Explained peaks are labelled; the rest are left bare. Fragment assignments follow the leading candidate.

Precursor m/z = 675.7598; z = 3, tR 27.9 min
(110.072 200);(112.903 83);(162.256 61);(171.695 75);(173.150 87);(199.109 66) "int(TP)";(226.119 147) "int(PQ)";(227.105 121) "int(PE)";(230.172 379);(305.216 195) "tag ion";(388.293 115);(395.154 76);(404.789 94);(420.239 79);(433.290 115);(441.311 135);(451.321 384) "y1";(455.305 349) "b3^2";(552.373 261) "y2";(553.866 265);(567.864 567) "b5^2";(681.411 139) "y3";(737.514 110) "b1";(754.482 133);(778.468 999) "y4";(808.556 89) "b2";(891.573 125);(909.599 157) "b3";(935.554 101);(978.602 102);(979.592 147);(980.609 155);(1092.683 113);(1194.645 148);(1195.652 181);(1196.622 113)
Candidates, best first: {"(tmtpro)-K(tmtpro)ATPQIPETK(tmtpro)": "99%"}
Modified residues: a TMTpro tag on the N-terminus, a TMTpro tag on K1 and a TMTpro tag on K10
Explained intensity: 54%
Bonds covered: 8 of 9
From protein: Myb-binding protein 1A (Mybbp1a, Q7TPV4)
Protein positions: 487-496
Species: Mus musculus
Neutral mass: 2024.258 Da

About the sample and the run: Organism of origin: Mus musculus. Sample conditions: material: medial prefrontal cortex. Protease used: trypsin. Data were collected on Orbitrap Fusion Lumos.